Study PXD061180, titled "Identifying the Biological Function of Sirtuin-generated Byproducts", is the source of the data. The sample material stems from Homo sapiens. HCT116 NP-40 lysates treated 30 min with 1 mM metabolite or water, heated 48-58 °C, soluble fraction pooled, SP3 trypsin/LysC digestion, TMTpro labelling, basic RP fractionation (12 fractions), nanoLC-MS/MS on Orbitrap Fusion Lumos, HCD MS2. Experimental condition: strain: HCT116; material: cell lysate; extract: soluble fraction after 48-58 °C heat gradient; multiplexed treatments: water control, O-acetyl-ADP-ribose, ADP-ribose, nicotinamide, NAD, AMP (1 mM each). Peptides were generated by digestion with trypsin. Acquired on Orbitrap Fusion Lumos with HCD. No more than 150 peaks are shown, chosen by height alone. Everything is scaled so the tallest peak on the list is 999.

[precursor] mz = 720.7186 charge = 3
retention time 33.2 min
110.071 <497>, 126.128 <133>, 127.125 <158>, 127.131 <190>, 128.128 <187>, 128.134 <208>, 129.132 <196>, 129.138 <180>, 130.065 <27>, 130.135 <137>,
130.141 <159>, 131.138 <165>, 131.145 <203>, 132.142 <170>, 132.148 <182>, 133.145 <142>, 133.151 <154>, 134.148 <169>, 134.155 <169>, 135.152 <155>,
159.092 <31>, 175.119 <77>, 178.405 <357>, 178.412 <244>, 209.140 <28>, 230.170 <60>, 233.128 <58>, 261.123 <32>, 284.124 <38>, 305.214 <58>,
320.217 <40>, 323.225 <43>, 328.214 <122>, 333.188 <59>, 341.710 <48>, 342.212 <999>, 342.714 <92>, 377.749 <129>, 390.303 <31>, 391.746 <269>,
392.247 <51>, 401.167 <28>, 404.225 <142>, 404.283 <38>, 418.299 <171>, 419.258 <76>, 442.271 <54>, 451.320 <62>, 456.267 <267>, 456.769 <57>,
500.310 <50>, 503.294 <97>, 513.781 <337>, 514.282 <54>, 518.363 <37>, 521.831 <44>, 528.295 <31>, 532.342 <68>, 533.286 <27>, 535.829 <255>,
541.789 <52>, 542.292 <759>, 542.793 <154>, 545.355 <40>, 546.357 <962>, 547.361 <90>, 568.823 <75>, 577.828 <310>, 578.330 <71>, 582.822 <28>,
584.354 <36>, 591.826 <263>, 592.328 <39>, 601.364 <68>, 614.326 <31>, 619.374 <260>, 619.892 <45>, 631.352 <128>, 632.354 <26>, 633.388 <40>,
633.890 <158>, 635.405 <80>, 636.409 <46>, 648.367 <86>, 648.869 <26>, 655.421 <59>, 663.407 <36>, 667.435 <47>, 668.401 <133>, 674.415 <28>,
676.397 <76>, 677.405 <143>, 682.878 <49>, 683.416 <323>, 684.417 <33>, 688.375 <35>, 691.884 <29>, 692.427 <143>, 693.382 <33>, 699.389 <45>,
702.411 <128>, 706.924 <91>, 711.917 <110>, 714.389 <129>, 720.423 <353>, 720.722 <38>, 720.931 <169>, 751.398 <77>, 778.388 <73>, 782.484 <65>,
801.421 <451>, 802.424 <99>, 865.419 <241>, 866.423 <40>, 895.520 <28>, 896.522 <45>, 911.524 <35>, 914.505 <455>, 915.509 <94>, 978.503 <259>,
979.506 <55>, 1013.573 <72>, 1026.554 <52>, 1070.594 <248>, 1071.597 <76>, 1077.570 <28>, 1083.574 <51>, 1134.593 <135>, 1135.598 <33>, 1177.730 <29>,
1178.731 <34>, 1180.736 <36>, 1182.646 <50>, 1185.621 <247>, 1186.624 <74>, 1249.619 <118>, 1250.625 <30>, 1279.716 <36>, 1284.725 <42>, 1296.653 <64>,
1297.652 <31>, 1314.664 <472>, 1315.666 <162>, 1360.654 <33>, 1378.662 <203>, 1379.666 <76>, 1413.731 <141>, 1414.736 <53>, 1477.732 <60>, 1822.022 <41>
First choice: (tmtpro)-LQHVEDGVLSM(ox)QVASAR
Probability correct: 0.99
Molecular formula: C85[13C]7H155N25[15N]2O30S | Calculated mass: 2159.1329 Da | Precursor mass error: +0.5 ppm | Matched intensity: 73% | Backbone bonds with an ion: 15 of 16 | Protein match: Cytoskeleton-associated protein 4 (CKAP4, Q07065) | Position in protein: 413-429 | Taxon: Homo sapiens | Precursor neutral mass: 2159.134 Da | Stretches of unproven order: S15-A16
Fragment annotation: 175.119 y1, 333.188 y3, 404.225 y4, 503.294 y5, 631.352 y6, 778.388 y7, 865.419 y8, 978.503 y9, 1077.570 y10, 1134.593 y11, 1249.619 y12, 1378.662 y13, 1477.732 y14, 418.299 b1, 546.357 b2, 683.416 b3, 342.212 b3^2+, 782.484 b4, 391.746 b4^2+, 911.524 b5, 456.267 b5^2+, 1026.554 b6, 513.781 b6^2+, 1083.574 b7, 542.292 b7^2+, 1182.646 b8, 591.826 b8^2+, 648.367 b9^2+, 691.884 b10^2+, 614.326 y6-17, 714.389 y7-64, 801.421 y8-64, 914.505 y9-64, 1013.573 y10-64, 1070.594 y11-64, 1185.621 y12-64, 1314.664 y13-64, 1360.654 y13-18, 1413.731 y14-64, 533.286 b7-18^2+, 582.822 b8-18^2+, 682.878 b10-18^2+, 390.303 a1, 518.363 a2, 655.421 a3, 699.389 prec-64^3+, 720.722 prec^3+, 401.167 VEDG internal, 110.071 Imm-H, 305.214 intact tag, 126.128 reporter, 127.125 reporter, 127.131 reporter, 128.128 reporter, 128.134 reporter, 129.132 reporter, 129.138 reporter, 130.135 reporter, 130.141 reporter, 131.138 reporter, 131.145 reporter, 132.142 reporter, 132.148 reporter, 133.145 reporter, 133.151 reporter, 134.148 reporter, 134.155 reporter, 135.152 reporter, 342.714 b3^2+ iso1, 392.247 b4^2+ iso1, 456.769 b5^2+ iso1, 514.282 b6^2+ iso1, 542.793 b7^2+ iso1, 547.361 b2 iso1, 592.328 b8^2+ iso1, 632.354 y6 iso1, 648.869 b9^2+ iso1, 684.417 b3 iso1, 802.424 y8-64 iso1, 866.423 y8 iso1, 915.509 y9-64 iso1, 979.506 y9 iso1, 1071.597 y11-64 iso1, 1135.598 y11 iso1, 1186.624 y12-64 iso1, 1250.625 y12 iso1, 1315.666 y13-64 iso1, 1379.666 y13 iso1, 1414.736 y14-64 iso1